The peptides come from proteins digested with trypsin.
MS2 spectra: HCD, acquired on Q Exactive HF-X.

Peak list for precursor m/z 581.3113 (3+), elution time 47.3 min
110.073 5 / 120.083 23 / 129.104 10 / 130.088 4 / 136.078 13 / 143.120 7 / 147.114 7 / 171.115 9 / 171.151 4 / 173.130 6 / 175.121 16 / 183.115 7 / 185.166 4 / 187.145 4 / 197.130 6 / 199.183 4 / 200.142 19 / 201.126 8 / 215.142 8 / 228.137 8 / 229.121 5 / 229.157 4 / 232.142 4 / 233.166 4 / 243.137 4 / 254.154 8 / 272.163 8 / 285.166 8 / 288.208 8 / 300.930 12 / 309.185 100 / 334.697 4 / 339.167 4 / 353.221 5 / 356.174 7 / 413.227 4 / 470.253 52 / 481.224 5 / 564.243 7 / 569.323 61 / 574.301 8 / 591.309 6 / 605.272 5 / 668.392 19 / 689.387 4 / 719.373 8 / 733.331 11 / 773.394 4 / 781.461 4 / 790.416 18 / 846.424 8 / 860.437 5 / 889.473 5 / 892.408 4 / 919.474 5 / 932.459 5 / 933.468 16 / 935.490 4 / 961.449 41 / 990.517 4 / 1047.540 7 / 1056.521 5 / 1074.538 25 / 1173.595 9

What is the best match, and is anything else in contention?
(pyro)-QLNEHQIDIVVGTHR
Confidence in the match: very strong

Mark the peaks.
175.121 is y1 +R; 413.227 is y3 +TH; 470.253 is y4 +G; 569.323 is y5 +V; 285.166 is y5++; 668.392 is y6 +V; 334.697 is y6++; 781.461 is y7 +I; 339.167 is b3 +(pyro)-QLN; 605.272 is b5 +EH; 733.331 is b6 +Q; 846.424 is b7 +I; 961.449 is b8 +D; 481.224 is b8++; 1074.538 is b9 +I; 1173.595 is b10 +V; 1056.521 is b9-H2O; 197.130 is a2; 200.142 is internal LN-CO; 201.126 is internal ID-CO; 228.137 is internal LN; 229.121 is internal ID; 110.073 is imm H

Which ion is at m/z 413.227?
The signal at m/z 413.227 corresponds to y3, namely the last 3 residues (THR), charge 1+.